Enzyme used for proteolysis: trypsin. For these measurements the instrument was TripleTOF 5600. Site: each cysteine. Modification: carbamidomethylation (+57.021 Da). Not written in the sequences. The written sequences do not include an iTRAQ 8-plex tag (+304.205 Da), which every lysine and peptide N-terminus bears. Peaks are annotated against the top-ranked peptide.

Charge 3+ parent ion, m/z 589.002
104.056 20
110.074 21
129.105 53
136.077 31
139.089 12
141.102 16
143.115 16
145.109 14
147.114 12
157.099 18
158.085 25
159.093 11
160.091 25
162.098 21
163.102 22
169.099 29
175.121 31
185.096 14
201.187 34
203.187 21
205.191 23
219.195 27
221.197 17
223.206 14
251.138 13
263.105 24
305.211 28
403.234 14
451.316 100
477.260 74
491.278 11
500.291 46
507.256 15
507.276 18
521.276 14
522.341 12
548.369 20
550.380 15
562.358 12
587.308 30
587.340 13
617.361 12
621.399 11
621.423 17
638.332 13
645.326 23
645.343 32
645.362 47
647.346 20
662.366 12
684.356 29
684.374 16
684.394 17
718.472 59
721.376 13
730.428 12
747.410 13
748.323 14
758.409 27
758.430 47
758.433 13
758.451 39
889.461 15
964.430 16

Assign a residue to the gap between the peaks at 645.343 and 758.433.
Observed 113.090, residue mass 113.084, matched to leucine or isoleucine (L/I).

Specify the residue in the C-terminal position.
Lysine (K).

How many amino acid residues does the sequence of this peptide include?
12 residues.

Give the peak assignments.
451.316 (y1 +K); 550.380 (y2 +V); 621.423 (y3 +A); 718.472 (y4 +P); 477.260 (b2 +GD); 645.343 (b4 +PA); 758.433 (b5 +L); 889.461 (b6 +M); 587.340 (y9-18^2); 305.211 (whole tag)

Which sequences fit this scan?
GDPALMASPAVK
How sure: 0.99

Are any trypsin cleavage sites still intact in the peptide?
No missed cleavages.

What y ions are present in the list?
y1, y2, y3 and y4.

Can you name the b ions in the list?
b2, b4, b5 and b6.